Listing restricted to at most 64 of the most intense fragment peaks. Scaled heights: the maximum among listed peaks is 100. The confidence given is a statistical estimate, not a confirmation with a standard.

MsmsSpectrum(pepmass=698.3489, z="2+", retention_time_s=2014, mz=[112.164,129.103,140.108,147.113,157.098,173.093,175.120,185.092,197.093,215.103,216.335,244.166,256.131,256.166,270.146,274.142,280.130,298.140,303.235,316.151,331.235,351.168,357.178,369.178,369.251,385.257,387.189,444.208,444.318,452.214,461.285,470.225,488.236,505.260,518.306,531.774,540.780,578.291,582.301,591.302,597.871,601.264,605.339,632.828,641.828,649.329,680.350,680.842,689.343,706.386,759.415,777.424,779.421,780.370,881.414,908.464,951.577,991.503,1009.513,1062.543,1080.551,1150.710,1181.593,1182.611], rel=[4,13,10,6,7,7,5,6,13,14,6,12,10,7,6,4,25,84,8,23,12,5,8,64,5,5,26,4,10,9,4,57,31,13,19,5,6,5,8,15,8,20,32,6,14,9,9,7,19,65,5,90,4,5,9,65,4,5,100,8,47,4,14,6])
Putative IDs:
#1 [Acetyl]-ATTATMATSGSARK (0.99)
Mods: acetylation on the N-terminus
Elemental formula: C55H98N18O22S
Bond coverage: 11 of 13
Protein: Eukaryotic initiation factor 4A-III (EIF4A3, P38919)
Stretches of unproven order: S11-R13
What each peak is:
129.103 y1-18
147.113 y1
173.093 internal TA
197.093 b2-18
215.103 b2
256.131 internal TTA-18
274.142 internal TTA
298.140 b3-18
316.151 b3
369.178 b4-18
387.189 b4
461.285 y4
470.225 b5-18
488.236 b5
505.260 y10^2+
518.306 y5
531.774 y11-18^2+
540.780 y11^2+
582.301 y12-18^2+
591.302 y12^2+
601.264 b6-18
605.339 y6
641.828 y13^2+
689.343 prec-18^2+
706.386 y7
759.415 y8-18
777.424 y8
908.464 y9
991.503 y10-18
1009.513 y10
1062.543 y11-18
1080.551 y11
1181.593 y12

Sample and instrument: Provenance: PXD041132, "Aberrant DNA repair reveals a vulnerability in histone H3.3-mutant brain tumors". The biological material was derived from Homo sapiens. Sample conditions: strain: U2OS; material: cells (histone gel bands from total extract). Proteins were proteolysed with trypsin. MS/MS on Q Exactive HF, fragmentation by HCD.